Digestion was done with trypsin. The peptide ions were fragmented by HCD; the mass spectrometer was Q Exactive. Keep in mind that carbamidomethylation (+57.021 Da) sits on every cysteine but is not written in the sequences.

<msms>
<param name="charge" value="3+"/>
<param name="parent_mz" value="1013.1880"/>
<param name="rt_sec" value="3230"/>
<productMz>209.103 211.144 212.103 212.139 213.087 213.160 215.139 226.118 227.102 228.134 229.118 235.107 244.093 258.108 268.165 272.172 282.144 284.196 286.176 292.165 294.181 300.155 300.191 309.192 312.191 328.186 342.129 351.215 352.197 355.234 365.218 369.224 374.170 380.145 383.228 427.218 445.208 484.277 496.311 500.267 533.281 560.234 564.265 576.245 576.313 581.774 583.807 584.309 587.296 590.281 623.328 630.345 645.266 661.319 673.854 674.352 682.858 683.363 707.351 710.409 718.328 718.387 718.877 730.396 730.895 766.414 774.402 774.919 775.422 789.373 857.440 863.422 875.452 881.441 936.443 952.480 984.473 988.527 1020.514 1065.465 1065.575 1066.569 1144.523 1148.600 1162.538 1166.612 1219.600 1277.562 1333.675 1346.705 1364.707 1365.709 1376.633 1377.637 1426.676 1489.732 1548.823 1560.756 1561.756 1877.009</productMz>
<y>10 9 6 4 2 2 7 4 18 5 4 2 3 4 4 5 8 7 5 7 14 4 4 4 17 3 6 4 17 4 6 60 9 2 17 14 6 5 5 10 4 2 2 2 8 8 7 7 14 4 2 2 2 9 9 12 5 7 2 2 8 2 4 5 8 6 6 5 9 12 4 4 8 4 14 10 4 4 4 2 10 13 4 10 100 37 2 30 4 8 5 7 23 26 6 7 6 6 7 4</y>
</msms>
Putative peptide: KYPLTDYALTPTIAIVDPEFAMSMPPR, 99%
Mods: none
Molecular formula: C140H217N31O40S2
Mass error: +2.7 ppm
Bond coverage: 17 of 26
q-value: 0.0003
Measured neutral mass: 3036.542 Da
Peak annotations: {"1162.538": "y10", "369.224": "y3", "1166.612": "b10", "1277.562": "y11", "1377.637": "y12 isotope", "1376.633": "y12", "227.102": "int PE", "352.197": "y3-NH3", "383.228": "int ALTP", "312.191": "int PLT", "427.218": "int PLTD", "936.443": "y8", "587.296": "y5", "294.181": "int PLT-H2O", "789.373": "y7", "674.352": "b12-H2O++ isotope", "952.480": "b8", "1148.600": "b10-H2O", "500.267": "y4", "374.170": "int PEF", "211.144": "int PL", "661.319": "int PLTDYA", "673.854": "b12-H2O++", "775.422": "b14++ isotope", "581.774": "y10++", "730.895": "b13-H2O++ isotope", "282.144": "int TPT-H2O", "1346.705": "b12-H2O", "215.139": "int LT", "1561.756": "y14 isotope", "584.309": "b10++ isotope", "1365.709": "b12 isotope", "683.363": "b12++ isotope", "583.807": "b10++", "292.165": "b2", "284.196": "int AIV", "1548.823": "b14", "342.129": "int DPE", "445.208": "int PEFA", "1560.756": "y14", "1364.707": "b12", "682.858": "b12++", "272.172": "y2", "286.176": "int ALT", "774.919": "b14++", "496.311": "int PTIAI", "730.396": "b13-H2O++", "881.441": "b7", "590.281": "int PLTDY", "300.155": "int TPT", "863.422": "b7-H2O", "1144.523": "y10-H2O", "533.281": "b9++", "351.215": "y3-H2O", "268.165": "int ALT-H2O", "328.186": "int IVD", "235.107": "int YA", "380.145": "int TDY", "623.328": "b11-H2O++", "213.160": "int IV", "213.087": "int DP", "576.245": "int PEFAM"}